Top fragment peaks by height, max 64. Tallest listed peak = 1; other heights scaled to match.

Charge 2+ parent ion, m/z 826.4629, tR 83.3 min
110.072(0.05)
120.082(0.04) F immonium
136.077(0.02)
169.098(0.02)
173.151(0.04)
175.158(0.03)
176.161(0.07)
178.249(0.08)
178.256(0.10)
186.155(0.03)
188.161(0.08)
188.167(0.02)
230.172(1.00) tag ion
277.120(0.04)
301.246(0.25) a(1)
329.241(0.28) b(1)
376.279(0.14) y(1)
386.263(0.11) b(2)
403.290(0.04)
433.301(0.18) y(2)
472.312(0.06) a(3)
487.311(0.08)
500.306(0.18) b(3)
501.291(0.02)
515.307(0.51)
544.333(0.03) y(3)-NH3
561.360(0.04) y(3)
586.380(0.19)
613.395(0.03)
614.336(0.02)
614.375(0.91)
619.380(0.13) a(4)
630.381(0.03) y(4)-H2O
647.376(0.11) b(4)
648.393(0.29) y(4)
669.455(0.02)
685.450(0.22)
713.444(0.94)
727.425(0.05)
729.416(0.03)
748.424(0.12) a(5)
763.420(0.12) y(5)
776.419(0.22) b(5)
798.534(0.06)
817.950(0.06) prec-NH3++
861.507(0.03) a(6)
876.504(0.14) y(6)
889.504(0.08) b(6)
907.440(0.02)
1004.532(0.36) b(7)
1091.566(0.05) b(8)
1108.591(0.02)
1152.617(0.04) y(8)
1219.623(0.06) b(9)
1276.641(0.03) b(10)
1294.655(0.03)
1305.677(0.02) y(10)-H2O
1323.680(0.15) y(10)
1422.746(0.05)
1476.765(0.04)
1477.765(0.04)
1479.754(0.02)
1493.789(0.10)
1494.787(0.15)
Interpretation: [+229.1629]-VGNFELDSQGK[+229.1629]
Estimated confidence: 99%
Mods: a TMT 6/10/11-plex tag on the N-terminus and a TMT 6/10/11-plex tag on K11 | Theoretical neutral mass: 1650.8983 Da | Error: +7.8 ppm | Explained intensity: 51% | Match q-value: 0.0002 | Protein: Uncharacterized protein (Dhaf_4123, B8FTP0) | Protein's organism: Desulfitobacterium hafniense | Observed mass: 1650.911 Da

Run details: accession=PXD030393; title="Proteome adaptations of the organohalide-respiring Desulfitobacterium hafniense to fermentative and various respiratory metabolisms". This sample is of Desulfitobacterium hafniense DCB-2 origin. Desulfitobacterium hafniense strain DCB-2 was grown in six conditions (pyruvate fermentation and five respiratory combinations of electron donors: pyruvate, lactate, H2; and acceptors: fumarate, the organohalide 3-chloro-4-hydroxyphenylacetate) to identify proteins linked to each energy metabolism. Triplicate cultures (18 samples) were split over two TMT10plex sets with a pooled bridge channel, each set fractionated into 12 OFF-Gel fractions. Recorded for this sample: strain: DCB-2; material: cells; extract: OFF-Gel peptide fraction; fraction: 02. The peptides come from proteins digested with trypsin. Data were collected with HCD fragmentation on Orbitrap Fusion Lumos.